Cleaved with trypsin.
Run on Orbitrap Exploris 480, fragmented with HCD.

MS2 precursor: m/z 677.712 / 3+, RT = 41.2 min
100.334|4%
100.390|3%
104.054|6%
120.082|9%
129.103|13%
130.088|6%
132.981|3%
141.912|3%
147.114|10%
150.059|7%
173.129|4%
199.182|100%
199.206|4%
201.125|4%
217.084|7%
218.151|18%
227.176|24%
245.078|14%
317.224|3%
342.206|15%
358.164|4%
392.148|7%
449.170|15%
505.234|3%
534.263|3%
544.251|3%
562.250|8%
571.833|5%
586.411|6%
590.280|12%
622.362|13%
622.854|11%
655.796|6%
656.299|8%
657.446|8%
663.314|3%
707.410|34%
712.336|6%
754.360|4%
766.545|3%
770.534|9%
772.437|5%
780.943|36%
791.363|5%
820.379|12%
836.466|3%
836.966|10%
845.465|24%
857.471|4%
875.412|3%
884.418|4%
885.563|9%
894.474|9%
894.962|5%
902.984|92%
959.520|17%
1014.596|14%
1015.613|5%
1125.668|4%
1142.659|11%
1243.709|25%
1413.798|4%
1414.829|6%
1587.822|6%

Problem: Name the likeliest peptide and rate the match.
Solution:
  LIDEFGLTQEDIARLVAK - 0.99

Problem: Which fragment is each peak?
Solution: 147.11 y1; 218.15 y2; 317.22 y3; 586.41 y5; 657.45 y6; 770.53 y7; 885.56 y8; 1014.60 y9; 1142.66 y10; 571.83 y10 2+; 1243.71 y11; 622.36 y11 2+; 1413.80 y13; 707.41 y13 2+; 780.94 y14 2+; 845.47 y15 2+; 902.98 y16 2+; 959.52 y17 2+; 227.18 b2; 342.21 b3; 129.10 y1-H2O; 130.09 y1-NH3; 201.13 y2-NH3; 772.44 y14-NH3 2+; 836.47 y15-H2O 2+; 836.97 y15-NH3 2+; 894.47 y16-NH3 2+; 199.18 a2; 217.08 int(DE-CO); 245.08 int(DE); 358.16 int(IDE); 392.15 int(DEF); 449.17 int(DEFG); 505.23 int(IDEF); 120.08 imm F